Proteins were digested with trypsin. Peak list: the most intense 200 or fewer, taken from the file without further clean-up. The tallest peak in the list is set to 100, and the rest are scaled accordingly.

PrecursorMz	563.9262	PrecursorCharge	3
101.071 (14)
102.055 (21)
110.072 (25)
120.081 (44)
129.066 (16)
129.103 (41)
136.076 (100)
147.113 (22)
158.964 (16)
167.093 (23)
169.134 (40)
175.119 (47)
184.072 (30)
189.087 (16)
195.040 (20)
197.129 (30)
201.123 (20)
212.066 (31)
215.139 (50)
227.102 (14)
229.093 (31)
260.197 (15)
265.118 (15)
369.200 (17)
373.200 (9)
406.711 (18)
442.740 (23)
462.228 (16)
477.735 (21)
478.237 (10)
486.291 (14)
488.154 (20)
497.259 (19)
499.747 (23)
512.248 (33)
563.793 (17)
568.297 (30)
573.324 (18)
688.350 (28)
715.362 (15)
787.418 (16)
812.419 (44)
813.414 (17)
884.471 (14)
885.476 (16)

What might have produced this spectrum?
* NNLYEDEPFAQH[Carbamidomethyl]R: 90%

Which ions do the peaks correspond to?
- y1 +R, 175.119
- y2 +H[Carbamidomethyl], 369.200
- y3 +Q, 497.259
- y4 +A, 568.297
- y5 +F, 715.362
- y6 +P, 812.419
- y6^2+, 406.711
- b2 +NN, 229.093
- y7-18^2+, 462.228
- b2-17, 212.066
- int. EP, 227.102
- Q immonium, 101.071
- E immonium, 102.055
- H immonium, 110.072
- F immonium, 120.081
- Y immonium, 136.076

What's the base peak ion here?
m/z 136.076 is due to Y immonium, that is, the immonium ion of tyrosine.

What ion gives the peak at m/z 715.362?
That peak, m/z 715.362, is y5: the last 5 residues (FAQHR), charge 1+.

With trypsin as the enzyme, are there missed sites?
None present.

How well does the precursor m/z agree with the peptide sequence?
Theoretical m/z = 563.9254, thus error = +1.5 ppm.